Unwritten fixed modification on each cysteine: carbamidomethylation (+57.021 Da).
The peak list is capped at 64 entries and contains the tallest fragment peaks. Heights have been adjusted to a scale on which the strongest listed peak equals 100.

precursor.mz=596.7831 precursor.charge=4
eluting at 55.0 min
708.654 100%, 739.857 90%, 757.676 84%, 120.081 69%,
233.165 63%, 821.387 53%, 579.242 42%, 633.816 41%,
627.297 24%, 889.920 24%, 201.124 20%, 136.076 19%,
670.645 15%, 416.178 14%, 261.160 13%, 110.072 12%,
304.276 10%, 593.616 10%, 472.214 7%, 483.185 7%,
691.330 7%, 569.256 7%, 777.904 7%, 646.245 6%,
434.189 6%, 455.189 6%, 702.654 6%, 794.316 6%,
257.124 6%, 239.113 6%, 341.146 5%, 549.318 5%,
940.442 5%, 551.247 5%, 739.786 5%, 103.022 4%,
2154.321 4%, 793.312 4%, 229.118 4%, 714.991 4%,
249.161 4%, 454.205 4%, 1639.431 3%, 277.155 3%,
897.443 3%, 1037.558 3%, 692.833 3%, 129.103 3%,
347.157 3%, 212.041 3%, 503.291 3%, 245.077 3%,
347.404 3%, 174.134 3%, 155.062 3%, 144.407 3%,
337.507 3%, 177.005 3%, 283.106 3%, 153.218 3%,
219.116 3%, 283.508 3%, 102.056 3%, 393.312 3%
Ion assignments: 503.291 -> y4, 633.816 -> y10++, 691.330 -> y11++, 739.857 -> y12++, 821.387 -> y13++, 889.920 -> y14++, 593.616 -> y14+++, 940.442 -> y15++, 627.297 -> y15+++, 708.654 -> y17+++, 757.676 -> y18+++, 261.160 -> b2, 233.165 -> a2, 201.124 -> internal-LS, 239.113 -> internal-TH, 245.077 -> internal-DE, 483.185 -> internal-DETH, 102.056 -> immonium E, 110.072 -> immonium H, 120.081 -> immonium F, 136.076 -> immonium Y
Suggested sequence: LFDETHYPDAFMREELSQR
Conf.: 99%
Mods: none
Explained intensity: 73%
Residues the ladder does not order: D3-E4, A10-E15, L16-R19

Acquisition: The sample is from Homo sapiens. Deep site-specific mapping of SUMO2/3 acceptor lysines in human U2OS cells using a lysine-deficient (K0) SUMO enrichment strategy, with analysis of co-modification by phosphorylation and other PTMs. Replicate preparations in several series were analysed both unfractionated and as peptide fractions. Sample conditions: strain: U2OS; material: cells; method: Q Exactive HF; fraction: F3. Protease: trypsin. Fragmentation was carried out by HCD.